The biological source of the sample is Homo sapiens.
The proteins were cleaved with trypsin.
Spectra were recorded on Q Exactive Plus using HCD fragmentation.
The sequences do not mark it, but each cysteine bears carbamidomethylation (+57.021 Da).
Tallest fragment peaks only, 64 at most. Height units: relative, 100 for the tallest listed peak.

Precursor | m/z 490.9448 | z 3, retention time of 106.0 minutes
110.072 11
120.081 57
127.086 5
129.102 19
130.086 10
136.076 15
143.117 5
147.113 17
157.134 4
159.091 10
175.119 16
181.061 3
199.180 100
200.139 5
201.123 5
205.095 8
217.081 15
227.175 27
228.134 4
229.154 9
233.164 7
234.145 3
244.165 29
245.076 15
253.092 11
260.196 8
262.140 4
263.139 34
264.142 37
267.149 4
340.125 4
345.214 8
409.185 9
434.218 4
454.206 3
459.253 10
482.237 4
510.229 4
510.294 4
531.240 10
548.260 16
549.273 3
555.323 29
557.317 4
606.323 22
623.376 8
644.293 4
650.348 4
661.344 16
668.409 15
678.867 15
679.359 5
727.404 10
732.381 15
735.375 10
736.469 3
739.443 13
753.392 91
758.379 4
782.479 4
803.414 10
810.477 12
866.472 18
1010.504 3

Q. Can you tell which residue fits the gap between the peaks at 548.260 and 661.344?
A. The match is leucine or isoleucine (L/I): gap 113.084, residue mass 113.084.

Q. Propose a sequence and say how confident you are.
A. RIGLDLAALNMQR
Confidence in the match: 99%
Next best: none found

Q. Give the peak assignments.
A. b2-NH3 2+ at 127.086; y1 at 175.119; y3 at 434.218; y4 at 548.260; b5 at 555.323; y5 at 661.344; b6 at 668.409; y6 at 732.381; b7 at 739.443; y7 at 803.414; b8 at 810.477
Apparently also in the isolation window: ILFFNTPK (2+), giving y1 at 147.113; b2 at 227.175; y2 at 244.165; y3 at 345.214; y4 at 459.253; y5 at 606.323; y6 at 753.392; y7 at 866.472